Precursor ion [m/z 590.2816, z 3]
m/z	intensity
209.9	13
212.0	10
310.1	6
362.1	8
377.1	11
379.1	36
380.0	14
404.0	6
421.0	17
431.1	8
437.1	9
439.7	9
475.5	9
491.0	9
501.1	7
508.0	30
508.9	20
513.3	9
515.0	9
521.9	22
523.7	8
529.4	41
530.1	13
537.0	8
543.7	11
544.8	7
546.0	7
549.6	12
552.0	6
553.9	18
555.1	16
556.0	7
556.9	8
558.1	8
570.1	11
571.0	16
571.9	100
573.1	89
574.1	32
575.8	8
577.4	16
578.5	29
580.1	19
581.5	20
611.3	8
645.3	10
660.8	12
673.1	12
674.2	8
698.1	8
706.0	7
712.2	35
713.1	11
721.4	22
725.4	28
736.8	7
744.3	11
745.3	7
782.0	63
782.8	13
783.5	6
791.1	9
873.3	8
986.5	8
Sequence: GMLEEALEIATDADYK
Probability: 99%
Could also be: -
PTMs: none
Calculated mass: 1767.8237 Da
Backbone bonds with an ion: 10 of 15
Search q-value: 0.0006
Stretches of unproven order: G1-M2, L3-E4, E5-A6, D12-A13, Y15-K16
Labelled peaks:
y2	310.1
b4	431.1
y9 2+	513.3
b10 2+	529.4
y10 2+	570.1
b11-H2O 2+	571.0
b11 2+	580.1
y5	611.3
b13 2+	673.1
y6	712.2
y6 13C	713.1
b14-H2O 2+	721.4
b7	744.3
b7 13C	745.3
y14-H2O 2+	782.0
y14 2+	791.1
b8	873.3
b9	986.5

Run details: Cleaved with trypsin. Fragmentation | CID. MS2 resolution: low (0.5 m/z tolerance).